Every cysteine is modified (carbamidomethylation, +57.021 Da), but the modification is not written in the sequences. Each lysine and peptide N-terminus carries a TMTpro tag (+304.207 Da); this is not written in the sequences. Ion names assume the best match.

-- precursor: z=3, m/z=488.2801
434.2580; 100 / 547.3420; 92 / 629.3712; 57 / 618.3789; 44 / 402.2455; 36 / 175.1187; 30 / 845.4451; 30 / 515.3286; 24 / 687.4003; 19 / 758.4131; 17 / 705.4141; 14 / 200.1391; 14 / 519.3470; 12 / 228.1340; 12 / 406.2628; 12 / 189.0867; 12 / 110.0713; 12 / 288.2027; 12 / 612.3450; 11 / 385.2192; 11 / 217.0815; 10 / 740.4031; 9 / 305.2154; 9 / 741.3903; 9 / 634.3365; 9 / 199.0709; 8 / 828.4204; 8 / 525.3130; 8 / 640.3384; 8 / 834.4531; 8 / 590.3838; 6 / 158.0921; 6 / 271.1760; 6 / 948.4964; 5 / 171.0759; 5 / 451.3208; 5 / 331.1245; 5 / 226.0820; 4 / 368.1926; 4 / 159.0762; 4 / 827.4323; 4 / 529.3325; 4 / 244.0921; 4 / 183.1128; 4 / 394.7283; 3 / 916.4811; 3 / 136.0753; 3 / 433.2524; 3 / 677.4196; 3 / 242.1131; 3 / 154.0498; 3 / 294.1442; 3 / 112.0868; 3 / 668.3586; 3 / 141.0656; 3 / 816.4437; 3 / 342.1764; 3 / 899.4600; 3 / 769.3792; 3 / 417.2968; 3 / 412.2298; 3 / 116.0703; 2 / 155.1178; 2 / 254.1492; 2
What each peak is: 112.0868 (Imm-R-NH3), 141.0656 (int AS-H2O), 158.0921 (y1-NH3), 159.0762 (int AS), 175.1187 (y1), 189.0867 (int SE-CO), 199.0709 (int SE-H2O), 200.1391 (int NI-CO), 217.0815 (int SE), 226.0820 (int EN-H2O), 228.1340 (int NI), 244.0921 (int EN), 271.1760 (y2-NH3), 288.2027 (y2), 305.2154 (cleaved tag), 331.1245 (int SEN), 342.1764 (int NIN), 385.2192 (y3-NH3), 402.2455 (y3), 406.2628 (a1), 434.2580 (b1), 515.3286 (y4), 519.3470 (a2), 529.3325 (b2-H2O), 547.3420 (b2), 590.3838 (a3), 612.3450 (y5-NH3), 618.3789 (b3), 629.3712 (y5), 687.4003 (b4-H2O), 705.4141 (b4), 740.4031 (y6-H2O), 741.3903 (y6-NH3), 758.4131 (y6), 816.4437 (b5-H2O), 827.4323 (y7-H2O), 828.4204 (y7-NH3), 834.4531 (b5), 845.4451 (y7), 899.4600 (y8-NH3), 916.4811 (y8), 948.4964 (b6)
Peptide: ELASENINLR
Confidence: 0.99
Modified residues: only the fixed ones
Formula: C56[13C]7H108N16[15N]2O21
Calculated mass: 1461.8112 Da
Intensity explained: 88%
Backbone bonds with an ion: 9 of 9
Taxon: Homo sapiens
Residues the ladder does not order: none

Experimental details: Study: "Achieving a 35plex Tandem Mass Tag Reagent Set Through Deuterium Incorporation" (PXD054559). The specimen is from Homo sapiens. Sample details: material: cells. Proteins were subjected to digestion with trypsin. Spectra were acquired by HCD fragmentation.